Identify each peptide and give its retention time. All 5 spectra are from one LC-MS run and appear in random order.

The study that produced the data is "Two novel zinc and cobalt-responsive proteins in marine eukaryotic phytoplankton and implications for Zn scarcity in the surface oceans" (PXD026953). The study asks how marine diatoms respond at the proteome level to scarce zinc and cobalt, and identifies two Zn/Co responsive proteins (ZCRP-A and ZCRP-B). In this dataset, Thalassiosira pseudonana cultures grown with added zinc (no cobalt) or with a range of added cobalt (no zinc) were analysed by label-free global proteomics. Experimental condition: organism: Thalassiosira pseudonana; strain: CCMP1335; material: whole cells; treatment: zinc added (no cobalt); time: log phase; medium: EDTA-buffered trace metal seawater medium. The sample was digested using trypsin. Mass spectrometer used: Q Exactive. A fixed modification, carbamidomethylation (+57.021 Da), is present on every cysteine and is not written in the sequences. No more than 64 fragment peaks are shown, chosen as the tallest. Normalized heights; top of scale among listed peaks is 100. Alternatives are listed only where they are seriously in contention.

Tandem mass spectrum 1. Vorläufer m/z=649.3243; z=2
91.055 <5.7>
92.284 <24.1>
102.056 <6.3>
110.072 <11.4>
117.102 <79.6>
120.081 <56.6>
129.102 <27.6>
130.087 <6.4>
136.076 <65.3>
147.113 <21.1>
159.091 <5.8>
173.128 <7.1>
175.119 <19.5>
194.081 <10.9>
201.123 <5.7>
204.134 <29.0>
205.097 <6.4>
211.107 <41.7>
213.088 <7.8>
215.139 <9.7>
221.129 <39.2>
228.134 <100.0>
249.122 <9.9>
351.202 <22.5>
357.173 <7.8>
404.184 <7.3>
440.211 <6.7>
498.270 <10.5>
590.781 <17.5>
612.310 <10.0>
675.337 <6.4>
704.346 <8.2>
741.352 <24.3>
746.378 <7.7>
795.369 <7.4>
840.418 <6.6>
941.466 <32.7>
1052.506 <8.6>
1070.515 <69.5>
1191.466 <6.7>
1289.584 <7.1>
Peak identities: 147.113 [y1 +K], 204.134 [y2 +G], 351.202 [y3 +F], 498.270 [y4 +F], 612.310 [y5 +N], 741.352 [y6 +E], 840.418 [y7 +V], 941.466 [y8 +T], 1070.515 [y9 +E], 228.134 [b2 +VQ], 357.173 [b3 +E], 129.102 [y1-H2O], 130.087 [y1-NH3], 1052.506 [y9-H2O], 590.781 [y10-H2O++], 211.107 [b2-NH3], 440.211 [b4-H2O], 173.128 [int(TV-CO)], 201.123 [int(TV)], 205.097 [int(FG)], 102.056 [immonium E], 120.081 [immonium F]
Proposed peptide: VQETVENFFGK [secure, 99%]
Recorded at 125.6 min

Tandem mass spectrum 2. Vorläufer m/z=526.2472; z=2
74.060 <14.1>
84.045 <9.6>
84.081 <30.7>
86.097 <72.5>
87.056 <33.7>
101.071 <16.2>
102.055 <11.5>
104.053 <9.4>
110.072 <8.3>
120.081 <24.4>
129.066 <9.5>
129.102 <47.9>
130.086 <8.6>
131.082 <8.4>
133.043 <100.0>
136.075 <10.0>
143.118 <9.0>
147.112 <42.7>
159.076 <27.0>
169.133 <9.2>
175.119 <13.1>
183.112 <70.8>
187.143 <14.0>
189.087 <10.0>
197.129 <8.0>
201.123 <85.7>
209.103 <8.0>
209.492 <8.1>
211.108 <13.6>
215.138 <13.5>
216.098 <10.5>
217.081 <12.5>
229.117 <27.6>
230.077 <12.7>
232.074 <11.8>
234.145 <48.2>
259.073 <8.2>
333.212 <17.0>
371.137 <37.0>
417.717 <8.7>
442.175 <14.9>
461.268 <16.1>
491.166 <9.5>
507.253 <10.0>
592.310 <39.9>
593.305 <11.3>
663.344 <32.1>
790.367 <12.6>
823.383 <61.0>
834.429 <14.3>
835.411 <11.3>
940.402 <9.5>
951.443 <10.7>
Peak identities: 147.112 [y1 +K], 234.145 [y2 +S], 333.212 [y3 +V], 461.268 [y4 +Q], 592.310 [y5 +M], 663.344 [y6 +A], 823.383 [y7 +C], 229.117 [b2 +EV], 129.102 [y1-H2O], 130.086 [y1-NH3], 211.108 [b2-H2O], 371.137 [b3-H2O], 442.175 [b4-H2O], 102.055 [a1], 201.123 [a2], 84.045 [immonium E-H2O], 84.081 [immonium K-NH3], 101.071 [immonium Q], 104.053 [immonium M], 133.043 [immonium C(cam)]
Proposed peptide: EVCAMQVSK [secure, 99%]
Recorded at 49.0 min

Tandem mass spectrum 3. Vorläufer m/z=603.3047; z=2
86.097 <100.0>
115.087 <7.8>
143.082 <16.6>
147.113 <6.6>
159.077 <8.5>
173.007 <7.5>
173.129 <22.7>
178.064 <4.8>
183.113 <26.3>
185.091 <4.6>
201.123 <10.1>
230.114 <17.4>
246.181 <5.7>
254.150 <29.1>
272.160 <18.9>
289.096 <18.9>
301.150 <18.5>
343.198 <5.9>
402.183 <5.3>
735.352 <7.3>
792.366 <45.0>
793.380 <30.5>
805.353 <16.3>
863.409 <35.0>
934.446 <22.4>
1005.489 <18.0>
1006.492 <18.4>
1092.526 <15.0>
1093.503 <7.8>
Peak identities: 147.113 [y1 +K], 246.181 [y2 +V], 735.352 [y7], 792.366 [y8 +G], 863.409 [y9 +A], 934.446 [y10 +A], 1005.489 [y11 +A], 1092.526 [y12 +S], 201.123 [b2 +IS], 272.160 [b3 +A], 343.198 [b4 +A], 183.113 [b2-H2O], 254.150 [b3-H2O], 173.129 [a2], 115.087 [int(AA-CO)], 143.082 [int(AA)], 159.077 [int(SA)], 230.114 [int(SAA)], 301.150 [int(SAAA)], 86.097 [immonium L/I], 1006.492 [y11 isotope]
Proposed peptide: ISAAAGSEDSAVK [secure, 99%]
Recorded at 43.1 min

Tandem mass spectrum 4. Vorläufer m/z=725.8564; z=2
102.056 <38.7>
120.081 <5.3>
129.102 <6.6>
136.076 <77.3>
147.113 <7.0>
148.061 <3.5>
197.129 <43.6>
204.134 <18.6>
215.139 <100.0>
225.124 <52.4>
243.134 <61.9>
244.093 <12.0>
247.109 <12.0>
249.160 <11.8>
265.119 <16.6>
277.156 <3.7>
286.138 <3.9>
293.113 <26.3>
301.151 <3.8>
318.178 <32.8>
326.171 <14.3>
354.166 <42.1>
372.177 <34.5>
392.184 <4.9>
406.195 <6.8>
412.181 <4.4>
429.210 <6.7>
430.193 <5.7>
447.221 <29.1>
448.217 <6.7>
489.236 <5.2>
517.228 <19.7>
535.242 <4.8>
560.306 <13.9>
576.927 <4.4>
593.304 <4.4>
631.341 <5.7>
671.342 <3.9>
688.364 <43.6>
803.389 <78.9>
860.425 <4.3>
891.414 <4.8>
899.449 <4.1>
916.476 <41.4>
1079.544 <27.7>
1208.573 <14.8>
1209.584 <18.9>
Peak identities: 147.113 [y1 +K], 204.134 [y2 +G], 318.178 [y3 +N], 447.221 [y4 +E], 560.306 [y5 +I], 631.341 [y6 +A], 688.364 [y7 +G], 803.389 [y8 +D], 916.476 [y9 +L], 1079.544 [y10 +Y], 1208.573 [y11 +E], 243.134 [b2 +EL], 372.177 [b3 +E], 535.242 [b4 +Y], 891.414 [b8], 129.102 [y1-H2O], 301.151 [y3-NH3], 429.210 [y4-H2O], 430.193 [y4-NH3], 671.342 [y7-NH3], 899.449 [y9-NH3], 225.124 [b2-H2O], 354.166 [b3-H2O], 517.228 [b4-H2O], 102.056 [a1], 215.139 [a2], 244.093 [int(EN)], 249.160 [int(YL-CO)], 265.119 [int(EY-CO)], 277.156 [int(YL)], 286.138 [int(LDG)], 293.113 [int(EY)], 392.184 [int(YLD)], 406.195 [int(LEY)], 136.076 [immonium Y], 1209.584 [y11 isotope]
Proposed peptide: ELEYLDGAIENGK [secure, 99%]
Recorded at 112.6 min

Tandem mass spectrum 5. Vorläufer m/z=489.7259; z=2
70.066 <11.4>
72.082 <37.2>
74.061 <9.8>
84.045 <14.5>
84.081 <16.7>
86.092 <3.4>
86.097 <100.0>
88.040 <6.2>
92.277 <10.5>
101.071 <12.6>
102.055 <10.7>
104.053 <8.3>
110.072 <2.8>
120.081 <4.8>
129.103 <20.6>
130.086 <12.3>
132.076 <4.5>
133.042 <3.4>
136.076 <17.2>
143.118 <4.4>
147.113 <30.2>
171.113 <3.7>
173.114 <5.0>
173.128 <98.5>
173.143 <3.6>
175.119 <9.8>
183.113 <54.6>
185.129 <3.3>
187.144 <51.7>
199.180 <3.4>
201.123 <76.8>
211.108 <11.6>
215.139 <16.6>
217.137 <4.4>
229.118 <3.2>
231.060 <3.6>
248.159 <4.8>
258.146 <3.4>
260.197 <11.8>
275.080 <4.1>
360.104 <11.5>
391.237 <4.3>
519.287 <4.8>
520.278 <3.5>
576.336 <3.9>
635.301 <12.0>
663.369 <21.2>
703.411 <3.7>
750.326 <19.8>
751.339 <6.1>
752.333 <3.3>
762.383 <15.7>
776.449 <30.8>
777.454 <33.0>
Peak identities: 147.113 [y1 +K], 260.197 [y2 +L], 391.237 [y3 +M], 520.278 [y4 +E], 635.301 [y5 +D], 750.326 [y6 +D], 229.118 [b2 +EV], 129.103 [y1-H2O], 130.086 [y1-NH3], 211.108 [b2-H2O], 102.055 [a1], 201.123 [a2], 360.104 [int(DDE)], 72.082 [immonium V], 84.045 [immonium E-H2O], 84.081 [immonium K-NH3], 86.097 [immonium L/I], 88.040 [immonium D], 104.053 [immonium M]
Proposed peptide: EVDDEMLK [secure, 99%]
Recorded at 65.8 min